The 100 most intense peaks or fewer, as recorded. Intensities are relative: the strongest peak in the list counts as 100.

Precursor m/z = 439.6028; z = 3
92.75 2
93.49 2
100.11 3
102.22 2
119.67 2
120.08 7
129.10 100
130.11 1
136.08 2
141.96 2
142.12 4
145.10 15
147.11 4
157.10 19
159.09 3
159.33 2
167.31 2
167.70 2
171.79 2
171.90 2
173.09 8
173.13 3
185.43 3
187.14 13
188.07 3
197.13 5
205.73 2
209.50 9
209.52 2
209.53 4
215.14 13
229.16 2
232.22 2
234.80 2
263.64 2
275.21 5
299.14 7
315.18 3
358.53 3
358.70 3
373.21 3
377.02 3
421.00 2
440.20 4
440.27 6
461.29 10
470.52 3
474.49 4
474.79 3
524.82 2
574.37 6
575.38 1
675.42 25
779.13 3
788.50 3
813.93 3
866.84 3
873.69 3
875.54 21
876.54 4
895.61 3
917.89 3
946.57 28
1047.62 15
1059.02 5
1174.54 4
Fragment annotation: 147.11 y1, 275.21 y2, 461.29 y3, 574.37 y4, 675.42 y5, 788.50 y6, 875.54 y7, 946.57 y8, 1047.62 y9, 157.10 b2, 129.10 a2, 145.10 internal TA-CO, 173.09 internal TA, 187.14 internal LT-CO, 197.13 internal LT-H2O, 215.14 internal LT, 315.18 internal WK, 373.21 internal LTAS, 159.09 imm W, 130.11 a2 13C, 575.38 y4 13C, 876.54 y7 13C
Peptide: GVLTASLTIWKK
Probability correct: 0.99
Theoretical neutral mass: 1315.7864 Da; Intensity explained: 69%; Bond coverage: 10 of 11; From protein: Apoptosis regulator BAX (BAX, Q07812); Protein positions: 179-190; Precursor neutral mass: 1315.787 Da; Stretches of unproven order: G1-V2

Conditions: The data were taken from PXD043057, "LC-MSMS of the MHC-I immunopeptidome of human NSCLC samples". Organism(s): Homo sapiens. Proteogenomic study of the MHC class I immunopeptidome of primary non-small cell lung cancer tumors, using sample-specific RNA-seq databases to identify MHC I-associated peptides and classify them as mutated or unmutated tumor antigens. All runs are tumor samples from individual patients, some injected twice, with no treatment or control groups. Sample details: material: lung tumor tissue; clinical group: non-small cell lung carcinoma; extract: MHC class I immunoprecipitation (W6/32), eluted peptides. Note that the peptides were measured with no protease digestion. The experiment used orbitrap as its mass spectrometer.